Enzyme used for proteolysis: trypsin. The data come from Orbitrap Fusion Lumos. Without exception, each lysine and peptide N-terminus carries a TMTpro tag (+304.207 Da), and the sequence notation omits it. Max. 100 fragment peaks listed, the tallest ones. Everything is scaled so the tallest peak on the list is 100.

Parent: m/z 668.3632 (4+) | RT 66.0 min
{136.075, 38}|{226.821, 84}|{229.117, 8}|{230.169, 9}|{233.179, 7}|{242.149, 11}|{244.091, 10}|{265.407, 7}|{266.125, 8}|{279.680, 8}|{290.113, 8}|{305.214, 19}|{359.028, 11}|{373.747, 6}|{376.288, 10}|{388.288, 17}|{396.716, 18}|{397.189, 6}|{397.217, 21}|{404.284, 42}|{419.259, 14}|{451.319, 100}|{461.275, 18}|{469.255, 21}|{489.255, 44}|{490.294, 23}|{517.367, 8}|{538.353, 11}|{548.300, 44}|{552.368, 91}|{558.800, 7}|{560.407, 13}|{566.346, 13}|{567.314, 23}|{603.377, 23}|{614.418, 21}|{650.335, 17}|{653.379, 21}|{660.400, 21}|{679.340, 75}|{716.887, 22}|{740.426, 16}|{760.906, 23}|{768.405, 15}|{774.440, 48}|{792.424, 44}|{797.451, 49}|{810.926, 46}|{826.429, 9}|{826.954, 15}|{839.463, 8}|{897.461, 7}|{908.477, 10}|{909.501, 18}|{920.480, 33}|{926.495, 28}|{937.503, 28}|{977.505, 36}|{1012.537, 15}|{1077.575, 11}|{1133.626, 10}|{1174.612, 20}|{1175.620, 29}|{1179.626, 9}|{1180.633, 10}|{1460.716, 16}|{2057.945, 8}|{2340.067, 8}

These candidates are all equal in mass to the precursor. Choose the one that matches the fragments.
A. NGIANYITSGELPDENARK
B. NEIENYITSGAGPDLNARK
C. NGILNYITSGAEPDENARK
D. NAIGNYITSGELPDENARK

D, sequence NAIGNYITSGELPDENARK.

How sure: high
Peak annotations: 136.075: imm. Y, 226.821: y3³⁺, 242.149: int(AIG), 305.214: tag ion, 419.259: b1, 451.319: y1, 461.275: y5²⁺, 490.294: b2, 558.800: y7-NH3²⁺, 567.314: y7²⁺, 603.377: b3, 660.400: b4, 716.887: y10²⁺, 774.440: b5, 810.926: y12²⁺, 920.480: b6-NH3, 937.503: b6, 1133.626: y7